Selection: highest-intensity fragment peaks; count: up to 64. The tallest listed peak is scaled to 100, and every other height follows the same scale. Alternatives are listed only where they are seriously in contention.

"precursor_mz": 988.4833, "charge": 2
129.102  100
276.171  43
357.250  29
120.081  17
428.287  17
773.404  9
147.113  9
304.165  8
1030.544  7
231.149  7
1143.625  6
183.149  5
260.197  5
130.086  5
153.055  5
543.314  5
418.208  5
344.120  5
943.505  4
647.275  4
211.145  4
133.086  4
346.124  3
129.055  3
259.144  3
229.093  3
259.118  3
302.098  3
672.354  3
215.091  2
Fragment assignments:
- 147.113: y1 +K
- 260.197: y2 +L
- 357.250: y3 +P
- 428.287: y4 +A
- 543.314: y5 +D
- 672.354: y6 +E
- 773.404: y7 +T
- 943.505: y9 +GI
- 1030.544: y10 +S
- 1143.625: y11 +L
- 304.165: b2 +(cam)-VF
- 418.208: b3 +N
- 647.275: b5 +ND
- 130.086: y1-NH3
- 129.102: a1
- 276.171: a2
- 183.149: int(PL-CO)
- 211.145: int(PL)
- 229.093: int(NN)
- 302.098: int(DAD)
- 344.120: int(NND)
- 346.124: int(TED)
- 120.081: Imm-F
Top hit: (cam)-VFNNDADLSGITEDAPLK (75%)
Precursor neutral mass: 1974.952 Da

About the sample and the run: Origin (species): Rattus norvegicus. Sample conditions: method: nanoLC-MS/MS, data-dependent acquisition, label-free. Enzyme: trypsin.